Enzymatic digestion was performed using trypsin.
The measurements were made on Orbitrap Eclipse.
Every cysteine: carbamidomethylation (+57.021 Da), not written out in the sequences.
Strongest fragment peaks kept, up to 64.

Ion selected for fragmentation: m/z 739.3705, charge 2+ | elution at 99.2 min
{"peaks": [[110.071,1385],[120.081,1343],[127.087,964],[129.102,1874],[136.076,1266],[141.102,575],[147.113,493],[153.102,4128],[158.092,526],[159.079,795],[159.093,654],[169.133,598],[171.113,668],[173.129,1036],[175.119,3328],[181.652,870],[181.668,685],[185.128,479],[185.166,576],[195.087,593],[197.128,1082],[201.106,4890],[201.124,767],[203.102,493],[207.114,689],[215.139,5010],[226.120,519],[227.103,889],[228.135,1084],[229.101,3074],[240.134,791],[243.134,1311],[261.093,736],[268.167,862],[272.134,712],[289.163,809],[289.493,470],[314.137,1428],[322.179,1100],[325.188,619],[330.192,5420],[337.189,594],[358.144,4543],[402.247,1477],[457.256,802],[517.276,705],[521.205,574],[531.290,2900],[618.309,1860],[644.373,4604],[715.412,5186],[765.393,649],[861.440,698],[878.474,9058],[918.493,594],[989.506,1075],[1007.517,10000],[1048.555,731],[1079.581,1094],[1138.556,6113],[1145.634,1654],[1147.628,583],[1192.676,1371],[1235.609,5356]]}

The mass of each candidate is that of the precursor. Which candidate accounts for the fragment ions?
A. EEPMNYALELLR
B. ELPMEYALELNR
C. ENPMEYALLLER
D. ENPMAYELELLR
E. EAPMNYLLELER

B, ELPMEYALELNR. b and y ions with a match: 1 for A, 12 for B, 1 for C, 1 for D and 1 for E.

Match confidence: 99%
Interpreted peaks: [(175.12, "y1"), (289.16, "y2"), (402.25, "y3"), (531.29, "y4"), (644.37, "y5"), (715.41, "y6"), (878.47, "y7"), (1007.52, "y8"), (1138.56, "y9"), (1235.61, "y10"), (618.31, "y10²⁺"), (243.13, "b2"), (158.09, "y1-NH3"), (272.13, "y2-NH3"), (861.44, "y7-NH3"), (989.51, "y8-H2O"), (322.18, "b3-H2O"), (215.14, "a2"), (185.13, "int. AL"), (201.11, "int. PM-CO"), (228.14, "int. LN"), (229.10, "int. PM"), (261.09, "int. ME"), (358.14, "int. PME"), (521.21, "int. PMEY"), (136.08, "imm(Y)")]